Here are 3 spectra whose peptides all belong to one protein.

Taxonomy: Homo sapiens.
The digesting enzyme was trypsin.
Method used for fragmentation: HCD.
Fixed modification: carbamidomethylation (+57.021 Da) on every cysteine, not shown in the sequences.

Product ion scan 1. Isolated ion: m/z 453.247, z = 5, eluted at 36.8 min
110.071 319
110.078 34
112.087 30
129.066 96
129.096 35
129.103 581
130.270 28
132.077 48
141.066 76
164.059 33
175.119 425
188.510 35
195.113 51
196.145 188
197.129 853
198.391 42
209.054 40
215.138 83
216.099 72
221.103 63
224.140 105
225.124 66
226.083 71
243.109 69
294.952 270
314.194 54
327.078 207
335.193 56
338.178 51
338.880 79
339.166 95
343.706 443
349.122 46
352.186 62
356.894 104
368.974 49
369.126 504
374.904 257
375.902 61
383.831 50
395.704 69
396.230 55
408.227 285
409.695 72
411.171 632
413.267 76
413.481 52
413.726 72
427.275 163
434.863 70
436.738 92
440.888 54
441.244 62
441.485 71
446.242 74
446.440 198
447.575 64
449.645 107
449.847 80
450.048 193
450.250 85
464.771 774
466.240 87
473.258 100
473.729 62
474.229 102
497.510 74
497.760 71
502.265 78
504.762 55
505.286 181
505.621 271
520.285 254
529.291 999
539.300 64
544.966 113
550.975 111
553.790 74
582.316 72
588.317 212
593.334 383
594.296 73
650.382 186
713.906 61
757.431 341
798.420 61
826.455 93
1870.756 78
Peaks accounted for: 175.119 y1 +R, 343.706 y5^2+, 408.227 y6^2+ +E, 464.771 y7^2+ +I, 529.291 y8^2+ +E, 593.334 y9^2+ +K, 713.906 y11^2+ +QI, 757.431 y12^2+ +S, 505.286 y12^3+, 550.975 y13^3+ +H, 314.194 y2-17, 427.275 y3-17, 335.193 y5-17^2+, 798.420 y6-17, 520.285 y8-18^2+, 224.140 b2-18, 225.124 b2-17, 338.178 b3-18, 339.166 b3-17, 466.240 b4-18, 594.296 b5-18, 409.695 b7-18^2+, 473.729 b8-18^2+, 474.229 b8-17^2+, 449.645 parent-18^5+, 449.847 parent-17^5+, 216.099 internal SQ, 243.109 internal NQ, 110.071 imm. H, 112.087 imm. R-17, 450.048 parent-17^5+ iso1, 450.250 parent-17^5+ iso2, 505.621 y12^3+ iso1
What it could be:
1) QLNQQHSQIKEIENQLRR	0.99

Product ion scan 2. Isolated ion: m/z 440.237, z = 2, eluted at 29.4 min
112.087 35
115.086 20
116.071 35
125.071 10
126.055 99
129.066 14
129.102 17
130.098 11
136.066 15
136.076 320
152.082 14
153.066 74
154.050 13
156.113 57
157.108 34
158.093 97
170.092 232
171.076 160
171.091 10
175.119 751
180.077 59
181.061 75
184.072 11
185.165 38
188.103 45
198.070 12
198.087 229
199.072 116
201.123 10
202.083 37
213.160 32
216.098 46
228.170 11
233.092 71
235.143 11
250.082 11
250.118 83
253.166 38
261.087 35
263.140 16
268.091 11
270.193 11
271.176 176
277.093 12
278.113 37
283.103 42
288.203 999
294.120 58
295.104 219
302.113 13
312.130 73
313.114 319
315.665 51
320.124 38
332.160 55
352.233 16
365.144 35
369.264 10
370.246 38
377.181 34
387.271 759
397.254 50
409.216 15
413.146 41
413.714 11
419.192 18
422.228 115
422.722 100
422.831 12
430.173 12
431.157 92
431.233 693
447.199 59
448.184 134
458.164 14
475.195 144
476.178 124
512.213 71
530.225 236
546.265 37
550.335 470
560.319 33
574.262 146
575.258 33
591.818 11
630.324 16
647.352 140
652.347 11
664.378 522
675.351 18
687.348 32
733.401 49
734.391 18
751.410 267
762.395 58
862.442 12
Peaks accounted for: 175.119 y1 +R, 288.203 y2 +L, 387.271 y3 +V, 550.335 y4 +Y, 664.378 y5 +N, 751.410 y6 +S, 216.098 b2 +QS, 157.108 y1-18, 158.093 y1-17, 270.193 y2-18, 271.176 y2-17, 369.264 y3-18, 370.246 y3-17, 647.352 y5-17, 733.401 y6-18, 734.391 y6-17, 198.087 b2-18, 199.072 b2-17, 312.130 b3-18, 313.114 b3-17, 475.195 b4-18, 476.178 b4-17, 574.262 b5-18, 687.348 b6-18, 188.103 a2, 431.233 parent-18^2+, 184.072 internal SN-18, 185.165 internal VL-28, 202.083 internal SN, 213.160 internal VL, 235.143 internal YV-28, 250.118 internal NY-28, 263.140 internal YV, 278.113 internal NY, 365.144 internal SNY, 377.181 internal NYV, 112.087 imm. R-17, 136.076 imm. Y
What it could be:
1) QSNYVLR	0.99

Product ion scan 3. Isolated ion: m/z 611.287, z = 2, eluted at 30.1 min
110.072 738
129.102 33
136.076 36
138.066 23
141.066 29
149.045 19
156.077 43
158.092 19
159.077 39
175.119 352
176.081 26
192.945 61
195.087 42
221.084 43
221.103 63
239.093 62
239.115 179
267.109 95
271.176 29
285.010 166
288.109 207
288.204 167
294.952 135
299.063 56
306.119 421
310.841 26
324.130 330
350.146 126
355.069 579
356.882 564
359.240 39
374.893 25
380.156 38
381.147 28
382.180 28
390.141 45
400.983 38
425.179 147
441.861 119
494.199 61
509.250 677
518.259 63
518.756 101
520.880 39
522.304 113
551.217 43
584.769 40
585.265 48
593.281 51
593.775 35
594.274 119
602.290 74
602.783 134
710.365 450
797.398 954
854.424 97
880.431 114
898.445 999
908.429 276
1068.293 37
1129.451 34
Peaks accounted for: 175.119 y1 +R, 288.204 y2 +I, 359.240 y3 +A, 522.304 y4 +Y, 710.365 y6 +GM, 797.398 y7 +S, 898.445 y8 +T, 518.259 y9^2+ +H, 324.130 b3 +GEH, 425.179 b4 +T, 158.092 y1-17, 271.176 y2-17, 880.431 y8-18, 509.250 y9-18^2+, 306.119 b3-18, 494.199 b5-18, 551.217 b6-18, 159.077 a2, 221.103 internal HT-18, 239.115 internal HT, 267.109 internal EH, 110.072 imm. H, 136.076 imm. Y
What it could be:
1) GEHTSGMYAIR	0.99

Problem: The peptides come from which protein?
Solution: Angiopoietin-related protein 3 (ANGPTL3, Q9Y5C1).

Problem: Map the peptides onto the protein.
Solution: QLNQQHSQIKEIENQLRR (188-205), GEHTSGMYAIR (253-263), QSNYVLR (326-332).

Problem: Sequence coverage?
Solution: The peptides cover 36 of the 460 residues, i.e. 8%.